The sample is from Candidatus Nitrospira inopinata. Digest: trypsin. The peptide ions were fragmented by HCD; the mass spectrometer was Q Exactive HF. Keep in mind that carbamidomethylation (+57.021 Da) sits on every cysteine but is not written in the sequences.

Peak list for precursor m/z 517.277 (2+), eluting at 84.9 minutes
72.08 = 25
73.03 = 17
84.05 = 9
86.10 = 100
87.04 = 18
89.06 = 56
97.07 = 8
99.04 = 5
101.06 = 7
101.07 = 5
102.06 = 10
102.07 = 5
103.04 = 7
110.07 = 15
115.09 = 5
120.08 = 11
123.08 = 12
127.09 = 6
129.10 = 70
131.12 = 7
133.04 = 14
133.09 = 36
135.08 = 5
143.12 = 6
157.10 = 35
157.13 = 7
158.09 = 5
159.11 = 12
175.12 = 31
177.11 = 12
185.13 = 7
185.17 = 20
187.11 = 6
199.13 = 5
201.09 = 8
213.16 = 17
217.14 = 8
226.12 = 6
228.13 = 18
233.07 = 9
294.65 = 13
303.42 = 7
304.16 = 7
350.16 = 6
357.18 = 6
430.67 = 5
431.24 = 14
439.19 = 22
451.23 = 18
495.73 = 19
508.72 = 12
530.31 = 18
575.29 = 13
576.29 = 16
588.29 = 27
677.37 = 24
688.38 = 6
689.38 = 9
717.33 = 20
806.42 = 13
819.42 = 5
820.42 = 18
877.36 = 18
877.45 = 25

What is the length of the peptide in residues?
It has 9 residues.

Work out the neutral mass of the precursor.
Using (m/z − 1.00728) × 2, the mass is 1032.539 Da.

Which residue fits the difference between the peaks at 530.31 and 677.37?
Gap 147.06: phenylalanine (F), residue mass 147.07.

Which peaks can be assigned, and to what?
y1 +R at 175.12, y4 +NAA at 431.24, y5 +V at 530.31, y6 +F at 677.37, y7 +E at 806.42, y8 +A at 877.45, b1 +(carb)-I at 157.10, b2 +A at 228.13, b3 +E at 357.18, y1-NH3 at 158.09, a1 at 129.10, V immonium at 72.08, E-H2O immonium at 84.05, L/I immonium at 86.10, E immonium at 102.06, F immonium at 120.08

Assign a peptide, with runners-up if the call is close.
(carb)-IAEFVNAAR
Confidence: 85%
Runners-up: none

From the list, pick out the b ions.
b1, b2 and b3.

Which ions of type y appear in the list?
y1, y4, y5, y6, y7 and y8.

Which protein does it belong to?
Uncharacterized protein (NITINOP_1833, A0A0S4KUD8), residues 28 to 36.

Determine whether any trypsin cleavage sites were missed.
There are none.